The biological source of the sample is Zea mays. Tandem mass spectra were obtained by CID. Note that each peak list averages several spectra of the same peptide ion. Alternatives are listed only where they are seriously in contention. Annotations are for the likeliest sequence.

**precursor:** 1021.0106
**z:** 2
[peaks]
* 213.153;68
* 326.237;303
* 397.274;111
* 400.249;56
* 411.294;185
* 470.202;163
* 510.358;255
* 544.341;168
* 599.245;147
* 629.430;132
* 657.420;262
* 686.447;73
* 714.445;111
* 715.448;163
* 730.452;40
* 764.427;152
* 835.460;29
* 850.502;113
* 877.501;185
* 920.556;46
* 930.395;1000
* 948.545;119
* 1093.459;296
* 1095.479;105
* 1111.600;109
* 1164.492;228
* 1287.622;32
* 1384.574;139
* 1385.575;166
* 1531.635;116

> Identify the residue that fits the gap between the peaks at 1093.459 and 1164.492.
With a residue mass of 71.037, alanine (A) matches the gap of 71.033.

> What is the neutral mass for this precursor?
2040.007 Da, the result of (m/z minus 1.00728) times 2.

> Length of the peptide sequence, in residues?
Number of residues: 17.

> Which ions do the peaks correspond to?
213.153: b2
326.237: b3
411.294: int(LLLA)
470.202: y3
510.358: b5
599.245: y4
629.430: a6
657.420: b6
686.447: a7
714.445: b7
877.501: b8
920.556: a9
930.395: y7
948.545: b9
1093.459: y8
1111.600: b10
1164.492: y9
1384.574: y11
1385.575: y11 iso1
1531.635: y12

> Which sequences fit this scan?
VLLLAFGYAYPAYEC[Carbamidomethyl]YK
Reliability: almost certain, 99%

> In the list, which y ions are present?
y3, y4, y7, y8, y9, y11 and y12.

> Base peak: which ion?
The ion y7 gives the peak at m/z 930.395; it corresponds to the last 7 residues (PAYECYK), charge 1+.

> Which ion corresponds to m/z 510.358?
m/z 510.358: b5, the first 5 residues (VLLLA), charge 1+.

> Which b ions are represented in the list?
b2, b3, b5, b6, b7, b8, b9 and b10.